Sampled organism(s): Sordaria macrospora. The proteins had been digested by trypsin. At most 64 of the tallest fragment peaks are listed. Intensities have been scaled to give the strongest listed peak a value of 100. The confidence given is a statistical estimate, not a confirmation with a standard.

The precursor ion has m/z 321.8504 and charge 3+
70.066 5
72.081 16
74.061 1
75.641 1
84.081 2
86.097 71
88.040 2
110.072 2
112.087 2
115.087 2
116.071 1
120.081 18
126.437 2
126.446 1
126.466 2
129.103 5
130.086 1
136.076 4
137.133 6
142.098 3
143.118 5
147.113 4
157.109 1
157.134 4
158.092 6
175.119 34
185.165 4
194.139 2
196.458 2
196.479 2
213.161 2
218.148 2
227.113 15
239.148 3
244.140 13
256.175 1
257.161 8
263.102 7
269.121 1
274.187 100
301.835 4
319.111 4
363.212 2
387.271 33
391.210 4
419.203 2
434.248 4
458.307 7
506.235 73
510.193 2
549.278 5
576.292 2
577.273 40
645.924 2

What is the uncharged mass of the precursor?
962.529 Da, found by subtracting 1.00728 from the m/z and multiplying the difference by 3.

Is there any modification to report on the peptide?
No.

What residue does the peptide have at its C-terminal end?
The residue is arginine (R).

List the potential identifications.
{"SRFDAIVR": 0.99}

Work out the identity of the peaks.
175.12 = y1, 274.19 = y2, 387.27 = y3, 194.14 = y3^2, 458.31 = y4, 244.14 = b2, 391.21 = b3, 506.24 = b4, 577.27 = b5, 157.11 = y1-H2O, 158.09 = y1-NH3, 256.18 = y2-H2O, 257.16 = y2-NH3, 227.11 = b2-NH3, 363.21 = a3, 549.28 = a5, 185.17 = internal IV-CO, 213.16 = internal IV, 263.10 = internal FD, 419.20 = internal RFD, 72.08 = V immonium, 86.10 = L/I immonium, 88.04 = D immonium, 112.09 = R-NH3 immonium, 120.08 = F immonium